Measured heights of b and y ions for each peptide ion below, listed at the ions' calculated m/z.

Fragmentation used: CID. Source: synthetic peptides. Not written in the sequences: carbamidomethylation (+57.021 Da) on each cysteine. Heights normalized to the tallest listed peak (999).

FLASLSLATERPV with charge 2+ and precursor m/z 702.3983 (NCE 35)
<pre>
  (1189.658 999) <b11>
  (595.332 438) <b11++>
  (601.330 390) <y5>
  (672.367 360) <y6>
  (872.484 354) <y8>
  (785.452 228) <y7>
  (215.139 212) <y2>
  (500.283 153) <y4>
  (371.240 150) <y3>
  (643.859 118) <b12++>
  (1143.637 105) <y11>
  (803.466 86) <b8>
  (532.313 85) <b5>
  (1072.600 71) <y10>
  (1033.556 54) <b10>
  (985.568 52) <y9>
  (732.429 51) <b7>
  (261.160 47) <b2>
  (619.345 43) <b6>
  (904.514 38) <b9>
  (572.322 29) <y11++>
  (419.229 29) <b4>
  (332.197 29) <b3>
  (493.287 22) <y9++>
  (628.864 6) <y12++>
  (536.803 4) <y10++>
  (1256.721 3) <y12>
  (336.687 2) <y6++>
  (393.229 1) <y7++>
  (1286.710 1) <b12>
</pre>

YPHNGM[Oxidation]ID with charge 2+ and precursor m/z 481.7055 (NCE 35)
<pre>
  (415.187 999) <b7++>
  (716.282 621) <b6>
  (247.129 286) <y2>
  (358.645 266) <b6++>
  (829.366 164) <b7>
  (398.182 124) <b3>
  (565.229 60) <y5>
  (400.174 59) <y7++>
  (569.247 50) <b5>
  (451.186 44) <y4>
  (261.123 41) <b2>
  (799.340 40) <y7>
  (702.288 39) <y6>
  (512.225 34) <b4>
  (394.164 29) <y3>
  (351.647 6) <y6++>
  (285.127 4) <b5++>
</pre>

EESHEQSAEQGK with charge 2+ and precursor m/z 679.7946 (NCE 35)
<pre>
  (550.752 999) <y10++>
  (578.231 494) <b10++>
  (876.406 440) <y8>
  (507.236 439) <y9++>
  (619.305 350) <y6>
  (615.273 288) <y11++>
  (747.363 251) <y7>
  (612.226 245) <b5>
  (414.162 225) <b7++>
  (1027.396 221) <b9>
  (1100.497 219) <y10>
  (332.193 171) <y3>
  (1155.455 154) <b10>
  (532.273 123) <y5>
  (740.285 114) <b6>
  (483.183 102) <b4>
  (1212.476 97) <b11>
  (606.742 95) <b11++>
  (898.354 89) <b8>
  (461.235 87) <y4>
  (1229.539 65) <y11>
  (827.317 57) <b7>
  (204.134 52) <y2>
  (1013.465 48) <y9>
  (514.202 39) <b9++>
  (259.092 18) <b2>
  (310.156 14) <y6++>
  (346.124 12) <b3>
  (370.646 9) <b6++>
  (374.185 2) <y7++>
</pre>

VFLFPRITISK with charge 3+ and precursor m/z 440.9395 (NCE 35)
<pre>
  (537.837 999) <y9++>
  (611.371 173) <y10++>
  (247.144 113) <b2>
  (481.295 62) <y8++>
  (407.761 32) <y7++>
  (360.228 14) <b3>
  (507.297 3) <b4>
  (814.515 2) <y7>
  (234.145 1) <y2>
  (359.235 1) <y6++>
  (587.853 1) <b10++>
  (380.729 1) <b6++>
  (561.361 1) <y5>
  (347.229 1) <y3>
  (147.113 1) <y1>
  (448.277 1) <y4>
  (604.349 1) <b5>
  (961.583 1) <y8>
  (544.337 1) <b9++>
  (974.582 1) <b8>
</pre>

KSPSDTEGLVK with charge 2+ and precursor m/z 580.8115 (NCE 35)
<pre>
  (945.489 999) <y9>
  (1032.521 589) <y10>
  (473.248 424) <y9++>
  (1014.510 343) <b10>
  (516.764 281) <y10++>
  (761.404 230) <y7>
  (646.377 194) <y6>
  (915.442 162) <b9>
  (515.246 112) <b5>
  (416.287 111) <y4>
  (381.206 106) <y7++>
  (216.134 101) <b2>
  (507.759 87) <b10++>
  (848.436 79) <y8>
  (745.336 63) <b7>
  (246.181 62) <y2>
  (545.329 33) <y5>
  (802.358 28) <b8>
  (400.219 22) <b4>
  (616.294 20) <b6>
  (359.265 16) <y3>
  (401.682 16) <b8++>
  (458.225 14) <b9++>
  (273.168 14) <y5++>
  (258.127 10) <b5++>
  (373.172 10) <b7++>
  (424.722 6) <y8++>
  (313.187 3) <b3>
</pre>

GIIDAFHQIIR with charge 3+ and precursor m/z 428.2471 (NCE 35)
<pre>
  (556.814 999) <y9++>
  (500.272 134) <y8++>
  (171.113 56) <b2>
  (407.240 33) <y6++>
  (442.759 19) <y7++>
  (284.197 18) <b3>
  (470.261 7) <b5>
  (333.706 5) <y5++>
  (399.224 3) <b4>
  (288.203 2) <y2>
  (529.346 2) <y4>
  (617.329 1) <b6>
  (498.269 1) <b9++>
  (401.287 1) <y3>
  (175.119 1) <y1>
  (666.405 1) <y5>
  (377.698 1) <b7++>
  (265.176 1) <y4++>
  (201.147 1) <y3++>
  (754.388 1) <b7>
  (884.510 1) <y7>
  (882.447 1) <b8>
  (813.473 1) <y6>
  (613.356 1) <y10++>
</pre>